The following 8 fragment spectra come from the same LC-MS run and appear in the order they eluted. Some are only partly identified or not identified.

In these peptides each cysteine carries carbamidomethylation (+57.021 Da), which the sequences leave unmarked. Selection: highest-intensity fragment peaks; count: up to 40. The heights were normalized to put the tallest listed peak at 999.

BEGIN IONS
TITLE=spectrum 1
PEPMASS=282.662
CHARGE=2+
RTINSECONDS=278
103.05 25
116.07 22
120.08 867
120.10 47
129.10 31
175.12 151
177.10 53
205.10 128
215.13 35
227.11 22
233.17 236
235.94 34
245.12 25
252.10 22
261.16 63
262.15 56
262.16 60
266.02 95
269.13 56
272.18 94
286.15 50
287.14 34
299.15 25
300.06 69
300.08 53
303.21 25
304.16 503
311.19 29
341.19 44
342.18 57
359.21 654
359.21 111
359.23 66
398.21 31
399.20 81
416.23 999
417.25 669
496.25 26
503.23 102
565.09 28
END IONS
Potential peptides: no peptide assigned

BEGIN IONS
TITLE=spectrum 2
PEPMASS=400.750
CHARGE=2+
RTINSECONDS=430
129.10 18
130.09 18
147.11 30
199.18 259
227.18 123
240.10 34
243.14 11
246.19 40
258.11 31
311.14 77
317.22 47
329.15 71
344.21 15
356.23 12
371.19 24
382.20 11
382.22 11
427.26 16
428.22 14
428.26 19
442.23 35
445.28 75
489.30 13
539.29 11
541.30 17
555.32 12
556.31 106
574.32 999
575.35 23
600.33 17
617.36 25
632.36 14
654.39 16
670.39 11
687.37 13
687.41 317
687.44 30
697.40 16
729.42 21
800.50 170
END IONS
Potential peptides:
* IIEQLGK [80%]
Peaks accounted for: 574.32 (y5+); 687.41 (y6+); 199.18 (a2+); 800.50 (prec+); 227.18 (b2+); 556.31 (y5-H2O+); 445.28 (y4+); 317.22 (y3+); 240.10 (EQ-H2O internal); 258.11 (EQ internal); 147.11 (y1+); 371.19 (IEQ internal); 428.26 (y4-NH3+); 130.09 (y1-NH3+); 129.10 (y1-H2O+); 654.39 (b6+); 344.21 (y6++); 428.22 (EQLG internal); 670.39 (y6-NH3+); 243.14 (IE internal)

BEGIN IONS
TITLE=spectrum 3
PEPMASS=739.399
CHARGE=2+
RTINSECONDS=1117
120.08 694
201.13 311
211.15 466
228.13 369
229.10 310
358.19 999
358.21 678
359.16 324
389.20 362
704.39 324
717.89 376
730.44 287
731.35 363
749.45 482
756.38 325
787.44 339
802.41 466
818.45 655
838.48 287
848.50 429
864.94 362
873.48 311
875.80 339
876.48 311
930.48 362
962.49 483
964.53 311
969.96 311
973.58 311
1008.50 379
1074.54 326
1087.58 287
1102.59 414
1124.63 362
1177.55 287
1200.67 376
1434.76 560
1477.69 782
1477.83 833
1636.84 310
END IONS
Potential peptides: no peptide assigned

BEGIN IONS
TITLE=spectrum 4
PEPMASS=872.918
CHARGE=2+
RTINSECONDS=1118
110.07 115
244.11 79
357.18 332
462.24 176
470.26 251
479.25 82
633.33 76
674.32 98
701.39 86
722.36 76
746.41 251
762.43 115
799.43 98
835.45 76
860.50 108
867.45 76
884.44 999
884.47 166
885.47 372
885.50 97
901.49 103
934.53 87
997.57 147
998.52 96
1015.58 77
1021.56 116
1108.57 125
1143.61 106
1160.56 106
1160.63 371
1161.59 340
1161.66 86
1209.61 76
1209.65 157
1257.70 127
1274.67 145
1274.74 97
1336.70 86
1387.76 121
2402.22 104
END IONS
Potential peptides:
* EGDSFTSSVIDEIAFK [80%]
Peaks accounted for: 1209.65 (y11+); 1021.56 (y9+); 934.53 (y8+); 722.36 (y6+); 835.45 (y7+)

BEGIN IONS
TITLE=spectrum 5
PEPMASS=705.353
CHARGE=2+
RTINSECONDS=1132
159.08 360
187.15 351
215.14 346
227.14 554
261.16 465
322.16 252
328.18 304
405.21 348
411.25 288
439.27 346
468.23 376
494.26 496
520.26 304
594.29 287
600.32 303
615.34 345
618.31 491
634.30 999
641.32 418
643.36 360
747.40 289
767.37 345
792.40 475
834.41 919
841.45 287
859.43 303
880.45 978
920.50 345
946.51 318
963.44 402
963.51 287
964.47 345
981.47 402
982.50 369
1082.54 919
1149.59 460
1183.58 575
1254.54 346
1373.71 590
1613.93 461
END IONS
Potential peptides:
* (+42.01)-ALTTTLDDYLNK [35%]
Peaks accounted for: 880.45 (y7+); 1082.54 (y9+); 1183.58 (y10+); 227.14 (b2+); 261.16 (y2+); 643.36 (b6+); 767.37 (y6+); 964.47 (y8-NH3+); 328.18 (b3+)

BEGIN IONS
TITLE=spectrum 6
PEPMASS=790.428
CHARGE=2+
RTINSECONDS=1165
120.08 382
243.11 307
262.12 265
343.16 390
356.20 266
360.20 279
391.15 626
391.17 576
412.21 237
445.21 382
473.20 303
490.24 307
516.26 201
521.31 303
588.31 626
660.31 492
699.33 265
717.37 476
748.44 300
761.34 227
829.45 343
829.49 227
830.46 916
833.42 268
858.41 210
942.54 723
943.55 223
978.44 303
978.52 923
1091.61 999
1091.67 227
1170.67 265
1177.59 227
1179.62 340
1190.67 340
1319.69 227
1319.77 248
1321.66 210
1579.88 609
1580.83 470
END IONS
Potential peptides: unknown

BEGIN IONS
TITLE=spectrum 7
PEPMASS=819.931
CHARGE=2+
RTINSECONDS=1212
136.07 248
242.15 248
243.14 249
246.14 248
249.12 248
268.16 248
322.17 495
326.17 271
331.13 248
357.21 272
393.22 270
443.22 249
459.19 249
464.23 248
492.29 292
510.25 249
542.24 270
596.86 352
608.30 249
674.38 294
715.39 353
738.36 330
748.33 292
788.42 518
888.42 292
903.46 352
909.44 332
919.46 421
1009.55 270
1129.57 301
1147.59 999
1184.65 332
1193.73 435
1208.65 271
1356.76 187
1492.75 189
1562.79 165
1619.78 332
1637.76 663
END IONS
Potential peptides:
* (-17.03)-QLPAVDIMNSVNNIK [90%]
Peaks accounted for: 1147.59 (y10+); 788.42 (y7+); 322.17 (b3+); 919.46 (y8+); 1129.57 (y10-H2O+); 674.38 (y6+); 492.29 (b5+); 357.21 (y3-NH3+); 393.22 (b4+); 268.16 (PAV internal); 1492.75 (b14+)

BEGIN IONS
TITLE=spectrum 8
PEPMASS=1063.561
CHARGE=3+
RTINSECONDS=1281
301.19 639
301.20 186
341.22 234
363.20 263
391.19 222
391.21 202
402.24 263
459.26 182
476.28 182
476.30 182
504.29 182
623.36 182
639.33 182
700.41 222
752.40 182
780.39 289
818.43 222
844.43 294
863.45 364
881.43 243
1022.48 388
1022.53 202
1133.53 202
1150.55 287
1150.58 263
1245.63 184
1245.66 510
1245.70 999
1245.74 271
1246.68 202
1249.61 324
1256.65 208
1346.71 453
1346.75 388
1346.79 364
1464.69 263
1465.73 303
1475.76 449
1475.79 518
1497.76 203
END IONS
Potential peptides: no reliable match

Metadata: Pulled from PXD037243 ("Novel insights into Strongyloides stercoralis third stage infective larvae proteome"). The sample was sourced from Strongyloides stercoralis. The sample: material: infective third-stage larvae (iL3); time: 3 days agar plate culture; extract: RapiGest SF in TEAB lysate, tryptic digest. Protein cleavage by trypsin. Mass spectrometer: TripleTOF 5600.